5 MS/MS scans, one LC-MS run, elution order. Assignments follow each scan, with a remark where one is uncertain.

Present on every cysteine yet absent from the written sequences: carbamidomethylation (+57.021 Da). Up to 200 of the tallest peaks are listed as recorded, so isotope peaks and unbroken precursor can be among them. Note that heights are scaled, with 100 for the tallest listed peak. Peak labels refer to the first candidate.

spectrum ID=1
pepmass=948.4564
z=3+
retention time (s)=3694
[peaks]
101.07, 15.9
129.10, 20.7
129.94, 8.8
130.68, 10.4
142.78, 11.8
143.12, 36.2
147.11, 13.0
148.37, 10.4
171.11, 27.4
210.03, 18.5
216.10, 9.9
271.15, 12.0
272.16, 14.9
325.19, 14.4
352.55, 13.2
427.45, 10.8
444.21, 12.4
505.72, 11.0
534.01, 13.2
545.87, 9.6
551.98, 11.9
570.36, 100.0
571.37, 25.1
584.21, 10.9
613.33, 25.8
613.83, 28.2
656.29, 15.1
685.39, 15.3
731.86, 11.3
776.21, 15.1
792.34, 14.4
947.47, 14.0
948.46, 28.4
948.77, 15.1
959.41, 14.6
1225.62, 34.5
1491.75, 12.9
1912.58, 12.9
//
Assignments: 101.07: imm. Q; 129.10: y1-18; 143.12: a2; 147.11: y1; 171.11: b2; 272.16: b3; 325.19: PGGL internal; 444.21: SDQI internal; 570.36: y6; 571.37: y6 isotope; 613.33: y12^2+; 613.83: y12^2+ isotope; 656.29: PSDQID internal; 685.39: y7
Likeliest peptide: VATSDGQNLDRGSNSDPSDQIDPGGLVK isolated at M+1
Confidence: 55%
Measured neutral mass: 2842.347 Da (M+1 peak)

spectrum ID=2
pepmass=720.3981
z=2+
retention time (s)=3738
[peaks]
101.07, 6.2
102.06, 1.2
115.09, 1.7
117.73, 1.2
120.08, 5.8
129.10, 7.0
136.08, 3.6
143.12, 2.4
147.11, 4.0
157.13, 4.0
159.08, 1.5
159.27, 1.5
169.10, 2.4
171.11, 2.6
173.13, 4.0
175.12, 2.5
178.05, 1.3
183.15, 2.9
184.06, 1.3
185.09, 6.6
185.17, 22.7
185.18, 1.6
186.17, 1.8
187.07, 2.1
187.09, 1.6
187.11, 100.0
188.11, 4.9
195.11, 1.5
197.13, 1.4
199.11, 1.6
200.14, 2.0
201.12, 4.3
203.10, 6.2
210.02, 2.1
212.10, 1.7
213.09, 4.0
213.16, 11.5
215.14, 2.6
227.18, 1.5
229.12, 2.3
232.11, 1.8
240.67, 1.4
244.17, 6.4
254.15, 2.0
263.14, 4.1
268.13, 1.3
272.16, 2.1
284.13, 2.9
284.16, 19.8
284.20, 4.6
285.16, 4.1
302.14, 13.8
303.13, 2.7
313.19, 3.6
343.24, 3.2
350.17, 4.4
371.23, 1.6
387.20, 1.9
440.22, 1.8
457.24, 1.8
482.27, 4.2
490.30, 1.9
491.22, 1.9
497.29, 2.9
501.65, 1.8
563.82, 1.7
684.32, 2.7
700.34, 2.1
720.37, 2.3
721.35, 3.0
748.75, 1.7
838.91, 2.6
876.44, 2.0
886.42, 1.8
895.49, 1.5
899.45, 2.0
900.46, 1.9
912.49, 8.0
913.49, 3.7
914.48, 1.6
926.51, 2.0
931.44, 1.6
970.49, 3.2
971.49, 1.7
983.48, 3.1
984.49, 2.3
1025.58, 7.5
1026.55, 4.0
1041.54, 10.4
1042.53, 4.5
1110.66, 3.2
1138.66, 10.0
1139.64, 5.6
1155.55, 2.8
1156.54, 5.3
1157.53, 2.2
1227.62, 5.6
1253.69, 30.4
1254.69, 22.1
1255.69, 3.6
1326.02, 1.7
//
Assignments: 159.08: AD-28 internal; 169.10: y2-18; 185.09: DP-28 internal; 185.17: a2; 186.17: a2 isotope; 187.07: AD internal; 187.11: y2; 188.11: y2 isotope; 201.12: DI-28 internal; 213.09: DP internal; 213.16: b2; 227.18: IL internal; 229.12: DI internal; 284.13: y3-18; 284.20: b3; 302.14: y3; 912.49: b9; 913.49: b9 isotope; 1025.58: b10; 1138.66: b11; 1253.69: b12; 1254.69: b12 isotope; 1255.69: b12 2nd isotope
Likeliest peptide: VIAATNRADILDPA
Confidence: 75%
Measured neutral mass: 1438.782 Da

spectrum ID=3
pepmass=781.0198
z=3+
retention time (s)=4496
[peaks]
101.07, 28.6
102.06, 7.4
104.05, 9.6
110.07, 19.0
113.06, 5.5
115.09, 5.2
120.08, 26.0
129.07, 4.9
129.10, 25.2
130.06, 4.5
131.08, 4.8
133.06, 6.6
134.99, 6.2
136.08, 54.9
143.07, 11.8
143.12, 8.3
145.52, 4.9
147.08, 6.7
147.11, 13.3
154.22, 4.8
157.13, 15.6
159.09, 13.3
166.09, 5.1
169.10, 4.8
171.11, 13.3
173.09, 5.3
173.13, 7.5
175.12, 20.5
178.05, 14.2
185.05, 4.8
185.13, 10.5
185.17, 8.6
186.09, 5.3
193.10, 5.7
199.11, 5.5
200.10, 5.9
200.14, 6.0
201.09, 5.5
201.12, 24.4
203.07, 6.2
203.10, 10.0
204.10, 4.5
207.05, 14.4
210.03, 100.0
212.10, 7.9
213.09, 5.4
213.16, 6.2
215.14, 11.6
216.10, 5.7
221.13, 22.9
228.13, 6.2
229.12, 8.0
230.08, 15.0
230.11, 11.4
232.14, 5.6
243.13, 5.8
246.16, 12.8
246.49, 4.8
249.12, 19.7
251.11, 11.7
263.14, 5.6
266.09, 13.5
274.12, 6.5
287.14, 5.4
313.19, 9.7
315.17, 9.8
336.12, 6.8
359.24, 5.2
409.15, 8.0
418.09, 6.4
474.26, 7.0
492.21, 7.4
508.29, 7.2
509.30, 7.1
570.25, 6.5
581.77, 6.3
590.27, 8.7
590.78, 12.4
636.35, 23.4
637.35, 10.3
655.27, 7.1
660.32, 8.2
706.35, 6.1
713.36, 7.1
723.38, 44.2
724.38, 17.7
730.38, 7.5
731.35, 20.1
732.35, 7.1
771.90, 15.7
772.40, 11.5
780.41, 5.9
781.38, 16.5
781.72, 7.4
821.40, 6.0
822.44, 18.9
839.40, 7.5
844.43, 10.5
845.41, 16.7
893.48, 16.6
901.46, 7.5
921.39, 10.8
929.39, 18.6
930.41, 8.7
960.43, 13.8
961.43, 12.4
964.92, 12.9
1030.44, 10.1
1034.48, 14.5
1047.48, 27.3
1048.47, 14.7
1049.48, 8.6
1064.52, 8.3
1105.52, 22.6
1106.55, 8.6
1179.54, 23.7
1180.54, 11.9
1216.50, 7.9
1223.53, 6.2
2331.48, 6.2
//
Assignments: 101.07: imm. Q; 120.08: imm. F; 136.08: imm. Y; 175.12: y1; 216.10: SGA internal; 221.13: a2; 230.08: GN(deam)G internal; 232.14: y2; 249.12: b2; 287.14: GTQ internal; 315.17: AVSG internal; 336.12: GDY internal; 492.21: b5; 508.29: y4; 636.35: y6; 637.35: y6 isotope; 655.27: b6; 723.38: y7; 724.38: y7 isotope; 893.48: y9
Likeliest peptide: TFAGDYYGN(deam)GDGTQAVSGAYLGR
Confidence: 80%
Also possible: TFAGDYYGNGDGTQ(deam)AVSGAYLGR [5%]
Protein: Uncharacterized protein (AXG93_3556s1030, A0A176WJB8)
Residues: 943-965
Organism: Marchantia polymorpha
Measured neutral mass: 2340.038 Da

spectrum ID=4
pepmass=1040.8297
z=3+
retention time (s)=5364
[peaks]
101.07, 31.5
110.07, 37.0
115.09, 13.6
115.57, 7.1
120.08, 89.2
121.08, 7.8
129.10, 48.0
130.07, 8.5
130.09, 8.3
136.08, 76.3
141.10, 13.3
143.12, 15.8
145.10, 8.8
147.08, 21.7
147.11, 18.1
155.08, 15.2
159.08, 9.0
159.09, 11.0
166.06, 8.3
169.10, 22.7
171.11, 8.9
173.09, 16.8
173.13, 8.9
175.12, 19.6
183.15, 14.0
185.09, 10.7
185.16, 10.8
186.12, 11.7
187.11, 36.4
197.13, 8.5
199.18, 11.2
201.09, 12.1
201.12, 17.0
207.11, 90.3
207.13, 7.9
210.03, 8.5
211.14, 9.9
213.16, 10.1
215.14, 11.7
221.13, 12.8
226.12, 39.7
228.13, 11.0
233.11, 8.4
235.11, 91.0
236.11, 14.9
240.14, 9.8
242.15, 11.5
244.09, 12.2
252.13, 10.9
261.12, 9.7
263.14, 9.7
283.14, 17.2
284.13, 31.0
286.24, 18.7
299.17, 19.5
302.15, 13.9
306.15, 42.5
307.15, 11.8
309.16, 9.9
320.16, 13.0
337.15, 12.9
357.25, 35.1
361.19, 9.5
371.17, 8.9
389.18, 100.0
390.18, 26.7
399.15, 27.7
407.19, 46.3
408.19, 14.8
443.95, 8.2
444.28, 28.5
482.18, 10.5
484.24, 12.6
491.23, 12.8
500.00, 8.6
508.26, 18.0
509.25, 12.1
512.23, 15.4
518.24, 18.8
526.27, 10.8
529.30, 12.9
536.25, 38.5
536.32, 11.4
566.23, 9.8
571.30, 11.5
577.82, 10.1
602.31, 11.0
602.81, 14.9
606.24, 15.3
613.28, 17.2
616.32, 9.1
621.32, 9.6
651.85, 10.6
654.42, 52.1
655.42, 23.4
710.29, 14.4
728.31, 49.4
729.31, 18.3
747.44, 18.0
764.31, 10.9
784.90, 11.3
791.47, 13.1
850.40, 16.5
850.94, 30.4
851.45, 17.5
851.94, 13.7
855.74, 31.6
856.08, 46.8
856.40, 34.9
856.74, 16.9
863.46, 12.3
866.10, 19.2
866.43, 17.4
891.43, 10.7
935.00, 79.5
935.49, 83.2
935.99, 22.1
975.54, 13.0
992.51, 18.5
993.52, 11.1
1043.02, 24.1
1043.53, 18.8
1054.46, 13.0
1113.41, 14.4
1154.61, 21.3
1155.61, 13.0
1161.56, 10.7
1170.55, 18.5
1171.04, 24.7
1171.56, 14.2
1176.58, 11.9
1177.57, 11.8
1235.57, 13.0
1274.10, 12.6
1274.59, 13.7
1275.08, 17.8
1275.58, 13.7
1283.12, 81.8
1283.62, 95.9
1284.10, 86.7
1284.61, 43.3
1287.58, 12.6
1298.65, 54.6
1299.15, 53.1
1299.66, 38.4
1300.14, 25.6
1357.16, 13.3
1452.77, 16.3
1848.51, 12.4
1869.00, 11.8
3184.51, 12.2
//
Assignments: 101.07: imm. Q; 110.07: imm. H; 120.08: imm. F; 121.08: imm. F isotope; 129.10: y1-18; 130.09: y1-17; 136.08: imm. Y; 147.11: y1; 207.11: a2; 235.11: b2; 236.11: b2 isotope; 244.09: ADG internal; 283.14: PQG internal; 299.17: GLQ internal; 302.15: FAT-18 internal; 306.15: b3; 307.15: b3 isotope; 320.16: FAT internal; 357.25: y3; 389.18: b4-18; 390.18: b4-18 isotope; 407.19: b4; 408.19: b4 isotope; 444.28: y4; 536.25: b5-18; 577.82: y10^2+; 606.24: PQGCY internal; 654.42: y6; 655.42: y6 isotope; 791.47: y7; 863.46: y16^2+; 1154.61: y10; 1155.61: y10 isotope; 1161.56: y21-18^2+; 1170.55: y21^2+; 1171.04: y21^2+ isotope; 1274.10: y23-18^2+; 1274.59: y23-18^2+ isotope; 1283.12: y23^2+; 1283.62: y23^2+ isotope; 1452.77: y13
Likeliest peptide: SFATFPQGCYFSSADGLQSFEHPLSPIK isolated at M+2
Confidence: 90%
Bond coverage: 13 of 27
Protein: DUF3700 domain-containing protein (AXG93_1593s1030, A0A176WNU6)
Residues: 181-208
Organism: Marchantia polymorpha
Measured neutral mass: 3119.467 Da (M+2 peak)
Residues whose order the peaks leave open: S1-F2, P6-Q7, G8-S12, S13-D15, G16-Q18, S19-E21, P23-L24, P26-I27

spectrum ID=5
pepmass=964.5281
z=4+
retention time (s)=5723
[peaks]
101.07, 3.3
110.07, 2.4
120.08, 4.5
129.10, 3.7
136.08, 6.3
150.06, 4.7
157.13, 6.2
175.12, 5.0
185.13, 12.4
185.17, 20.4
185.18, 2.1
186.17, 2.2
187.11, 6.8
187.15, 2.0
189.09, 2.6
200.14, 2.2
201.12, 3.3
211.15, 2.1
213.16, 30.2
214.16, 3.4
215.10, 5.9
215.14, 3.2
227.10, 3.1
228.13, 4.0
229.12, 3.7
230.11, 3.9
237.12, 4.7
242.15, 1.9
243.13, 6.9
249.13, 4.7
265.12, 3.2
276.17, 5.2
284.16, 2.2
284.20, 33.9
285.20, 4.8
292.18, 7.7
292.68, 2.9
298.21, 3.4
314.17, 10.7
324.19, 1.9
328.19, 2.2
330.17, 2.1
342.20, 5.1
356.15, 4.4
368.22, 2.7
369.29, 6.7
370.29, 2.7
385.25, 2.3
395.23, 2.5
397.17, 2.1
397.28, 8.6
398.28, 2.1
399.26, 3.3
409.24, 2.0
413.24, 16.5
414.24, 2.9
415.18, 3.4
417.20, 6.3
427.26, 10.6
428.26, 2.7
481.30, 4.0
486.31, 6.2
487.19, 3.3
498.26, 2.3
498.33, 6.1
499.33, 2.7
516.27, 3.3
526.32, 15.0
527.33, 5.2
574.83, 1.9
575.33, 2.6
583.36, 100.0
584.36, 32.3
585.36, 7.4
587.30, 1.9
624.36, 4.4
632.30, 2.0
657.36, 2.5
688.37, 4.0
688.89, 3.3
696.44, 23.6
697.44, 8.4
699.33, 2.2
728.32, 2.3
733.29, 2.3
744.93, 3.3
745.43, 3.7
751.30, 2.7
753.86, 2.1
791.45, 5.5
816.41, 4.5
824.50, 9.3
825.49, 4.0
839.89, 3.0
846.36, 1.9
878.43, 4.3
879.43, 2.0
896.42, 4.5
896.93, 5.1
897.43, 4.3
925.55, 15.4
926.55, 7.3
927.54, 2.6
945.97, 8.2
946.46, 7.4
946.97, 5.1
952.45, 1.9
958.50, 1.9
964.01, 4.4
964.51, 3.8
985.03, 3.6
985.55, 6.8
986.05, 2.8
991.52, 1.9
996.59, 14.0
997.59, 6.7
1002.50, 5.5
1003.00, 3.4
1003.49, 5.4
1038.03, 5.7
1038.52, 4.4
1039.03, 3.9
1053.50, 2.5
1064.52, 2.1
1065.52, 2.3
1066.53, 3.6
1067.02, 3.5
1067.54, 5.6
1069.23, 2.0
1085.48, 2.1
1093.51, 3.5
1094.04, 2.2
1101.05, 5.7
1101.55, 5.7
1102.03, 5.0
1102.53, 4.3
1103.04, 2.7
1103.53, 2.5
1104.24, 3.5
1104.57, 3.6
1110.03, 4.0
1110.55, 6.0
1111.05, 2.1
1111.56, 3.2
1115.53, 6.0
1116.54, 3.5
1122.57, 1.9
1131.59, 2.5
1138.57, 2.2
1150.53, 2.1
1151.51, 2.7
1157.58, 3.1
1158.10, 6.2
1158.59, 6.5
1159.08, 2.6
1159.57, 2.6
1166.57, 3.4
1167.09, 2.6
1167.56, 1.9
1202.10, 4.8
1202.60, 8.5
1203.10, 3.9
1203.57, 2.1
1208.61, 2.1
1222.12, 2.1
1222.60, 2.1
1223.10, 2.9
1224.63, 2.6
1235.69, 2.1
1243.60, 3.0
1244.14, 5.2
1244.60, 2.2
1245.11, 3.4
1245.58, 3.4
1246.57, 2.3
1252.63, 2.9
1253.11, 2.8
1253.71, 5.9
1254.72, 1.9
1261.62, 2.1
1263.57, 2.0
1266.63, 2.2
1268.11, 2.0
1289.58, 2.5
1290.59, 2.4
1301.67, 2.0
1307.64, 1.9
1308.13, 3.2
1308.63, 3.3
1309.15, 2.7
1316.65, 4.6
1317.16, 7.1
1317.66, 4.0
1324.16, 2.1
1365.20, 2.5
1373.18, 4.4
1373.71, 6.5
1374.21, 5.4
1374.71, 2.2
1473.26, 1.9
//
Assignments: 101.07: imm. Q; 110.07: imm. H; 120.08: imm. F; 157.13: LA-28 internal; 175.12: y1; 185.13: LA internal; 185.17: a2; 186.17: a2 isotope; 187.11: VS internal; 187.15: LT-28 internal; 189.09: ST internal; 201.12: SL internal; 211.15: LP internal; 213.16: b2; 214.16: b2 isotope; 215.14: LT internal; 227.10: EP internal; 230.11: TQ internal; 242.15: QL internal; 243.13: LE internal; 276.17: y2; 284.20: b3; 285.20: b3 isotope; 292.18: y5^2+; 292.68: y5^2+ isotope; 298.21: LAL internal; 314.17: ALE internal; 369.29: a4; 370.29: a4 isotope; 385.25: TALV internal; 397.28: b4; 398.28: b4 isotope; 409.24: PPLT internal; 415.18: EPST internal; 427.26: LALE internal; 428.26: LALE internal isotope; 486.31: y4; 498.33: a5; 499.33: a5 isotope; 526.32: b5; 527.33: b5 isotope; 583.36: y5; 584.36: y5 isotope; 585.36: y5 2nd isotope; 696.44: y6; 697.44: y6 isotope; 824.50: y7; 825.49: y16^2+; 925.55: y8; 926.55: y8 isotope; 996.59: y9; 997.59: y9 isotope; 1094.04: b20-17^2+; 1253.71: y12; 1254.72: y12 isotope
Likeliest peptide: VLALEPSTEPFLCVSHNHTALVLAGSLATQLPPLTR isolated at M+2
Confidence: 85%
Bond coverage: 14 of 35
Measured neutral mass: 3854.083 Da (M+2 peak)
Residues whose order the peaks leave open: V1-L2, P6-A20, L21-A24, G25-L27, P33-L34

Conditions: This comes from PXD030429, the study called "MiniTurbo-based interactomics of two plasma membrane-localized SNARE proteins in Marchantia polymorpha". The material is from Marchantia polymorpha. The protein sample was treated with trypsin for digestion. The instrument was Q Exactive, and the fragmentation method was HCD.